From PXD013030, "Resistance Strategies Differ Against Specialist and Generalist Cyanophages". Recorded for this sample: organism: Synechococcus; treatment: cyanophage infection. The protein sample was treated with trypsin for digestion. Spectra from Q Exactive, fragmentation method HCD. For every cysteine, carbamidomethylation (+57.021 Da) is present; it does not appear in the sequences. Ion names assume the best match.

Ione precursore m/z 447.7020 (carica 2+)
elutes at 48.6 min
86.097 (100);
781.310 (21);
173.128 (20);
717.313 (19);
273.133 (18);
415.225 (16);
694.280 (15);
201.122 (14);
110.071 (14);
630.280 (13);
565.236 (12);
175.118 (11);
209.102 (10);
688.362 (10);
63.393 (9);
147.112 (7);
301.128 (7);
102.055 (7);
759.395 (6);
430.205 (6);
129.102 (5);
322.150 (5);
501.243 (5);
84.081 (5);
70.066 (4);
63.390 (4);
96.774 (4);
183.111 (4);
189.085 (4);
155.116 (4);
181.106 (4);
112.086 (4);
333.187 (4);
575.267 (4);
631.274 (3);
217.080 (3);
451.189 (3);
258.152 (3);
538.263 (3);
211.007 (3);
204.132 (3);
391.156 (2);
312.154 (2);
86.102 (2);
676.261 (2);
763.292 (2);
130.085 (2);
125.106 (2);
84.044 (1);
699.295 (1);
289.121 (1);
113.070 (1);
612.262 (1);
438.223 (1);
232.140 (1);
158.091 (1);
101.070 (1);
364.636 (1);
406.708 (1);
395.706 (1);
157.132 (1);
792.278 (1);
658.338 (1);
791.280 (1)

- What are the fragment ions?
  175.12 -> y1 | 322.15 -> y2 | 451.19 -> y3 | 565.24 -> y4 | 694.28 -> y5 | 781.31 -> y6 | 391.16 -> y6^2+ | 201.12 -> b2 | 158.09 -> y1-NH3 | 258.15 -> y2-CH4SO | 501.24 -> y4-CH4SO | 630.28 -> y5-CH4SO | 676.26 -> y5-H2O | 717.31 -> y6-CH4SO | 763.29 -> y6-H2O | 183.11 -> b2-H2O | 312.15 -> b3-H2O | 173.13 -> a2 | 189.09 -> int SE-CO | 217.08 -> int SE | 84.04 -> immonium E-H2O | 86.10 -> immonium L/I | 102.06 -> immonium E | 112.09 -> immonium R-NH3

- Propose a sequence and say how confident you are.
  LSENEM(ox)R [firm, 99%]